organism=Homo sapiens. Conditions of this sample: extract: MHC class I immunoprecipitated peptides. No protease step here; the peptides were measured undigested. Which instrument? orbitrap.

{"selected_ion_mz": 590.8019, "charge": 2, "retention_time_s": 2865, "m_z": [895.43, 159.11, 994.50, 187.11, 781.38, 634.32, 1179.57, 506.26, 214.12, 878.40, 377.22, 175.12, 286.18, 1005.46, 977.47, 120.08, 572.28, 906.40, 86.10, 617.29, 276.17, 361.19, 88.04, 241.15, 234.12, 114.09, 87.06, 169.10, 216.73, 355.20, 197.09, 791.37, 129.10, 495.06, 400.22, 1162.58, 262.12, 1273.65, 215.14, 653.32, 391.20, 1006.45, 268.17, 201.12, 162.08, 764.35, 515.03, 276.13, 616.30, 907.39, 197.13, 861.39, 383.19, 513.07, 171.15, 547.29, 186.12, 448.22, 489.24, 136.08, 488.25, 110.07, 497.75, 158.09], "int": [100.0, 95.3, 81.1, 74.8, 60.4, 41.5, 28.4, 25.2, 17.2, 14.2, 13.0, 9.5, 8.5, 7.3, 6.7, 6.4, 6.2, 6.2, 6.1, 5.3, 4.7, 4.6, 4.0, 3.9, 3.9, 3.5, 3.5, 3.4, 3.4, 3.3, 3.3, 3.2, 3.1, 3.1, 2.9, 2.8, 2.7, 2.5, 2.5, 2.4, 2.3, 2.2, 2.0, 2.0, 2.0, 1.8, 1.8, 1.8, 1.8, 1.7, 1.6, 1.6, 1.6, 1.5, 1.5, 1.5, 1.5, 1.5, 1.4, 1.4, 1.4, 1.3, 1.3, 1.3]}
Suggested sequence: SVVNFQETTR
ID confidence: almost certain, 99%
Also possible: none
Molecular formula: C50H81N15O18 | Share of listed intensity explained: 84% | From protein: Glutamine and serine-rich protein 1 (QSER1, Q2KHR3) | Protein positions: 220-229 | Neutral mass: 1179.589 Da
Fragment annotation: immonium N = 87.06; immonium F = 120.08; y1-17 = 158.09; a2 = 159.11; b2-18 = 169.10; y1 = 175.12; int(VN-28) = 186.12; b2 = 187.11; int(VN) = 214.12; int(NF-28) = 234.12; int(NF) = 262.12; b3-18 = 268.17; int(FQ) = 276.13; y2 = 276.17; b3 = 286.18; int(VNF) = 361.19; y3 = 377.22; b4-17 = 383.19; y6^2 = 391.20; b4 = 400.22; y7^2 = 448.22; y4-18 = 488.25; y8^2 = 497.75; y4 = 506.26; b5 = 547.29; y5-18 = 616.30; y5-17 = 617.29; y5 = 634.32; y6 = 781.38; y7-17 = 878.40; y7 = 895.43; y8-17 = 977.47; y8 = 994.50